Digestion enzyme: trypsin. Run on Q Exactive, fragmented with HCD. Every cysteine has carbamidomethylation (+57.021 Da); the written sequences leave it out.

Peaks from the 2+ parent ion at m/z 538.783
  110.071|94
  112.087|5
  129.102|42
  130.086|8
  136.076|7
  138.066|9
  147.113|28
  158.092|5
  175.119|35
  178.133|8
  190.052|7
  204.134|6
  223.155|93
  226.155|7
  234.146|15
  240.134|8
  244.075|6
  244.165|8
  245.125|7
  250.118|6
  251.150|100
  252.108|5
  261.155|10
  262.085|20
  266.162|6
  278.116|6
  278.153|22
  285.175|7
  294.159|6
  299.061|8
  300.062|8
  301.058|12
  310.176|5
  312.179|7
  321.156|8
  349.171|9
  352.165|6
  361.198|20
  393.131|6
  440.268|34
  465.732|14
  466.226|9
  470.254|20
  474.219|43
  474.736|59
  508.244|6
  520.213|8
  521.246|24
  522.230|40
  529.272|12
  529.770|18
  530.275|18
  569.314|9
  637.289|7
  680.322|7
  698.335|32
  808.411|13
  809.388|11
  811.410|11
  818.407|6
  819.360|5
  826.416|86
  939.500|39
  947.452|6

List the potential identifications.
HLQEEHRK - 0.99

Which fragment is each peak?
imm. H at 110.071, imm. R-NH3 at 112.087, y1-H2O at 129.102, y1-NH3 at 130.086, y1 at 147.113, a2 at 223.155, b2 at 251.150, b3-H2O at 361.198, y3 at 440.268, b7 2+ at 465.732, y7 2+ at 470.254, b4 at 508.244, precursor-NH3 2+ at 530.275, y4 at 569.314, b5 at 637.289, y6-H2O at 808.411, y6-NH3 at 809.388, y6 at 826.416, y7 at 939.500

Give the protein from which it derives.
GRIP and coiled-coil domain-containing protein 2 (GCC2, Q8IWJ2, Homo sapiens), residues 1449 to 1456.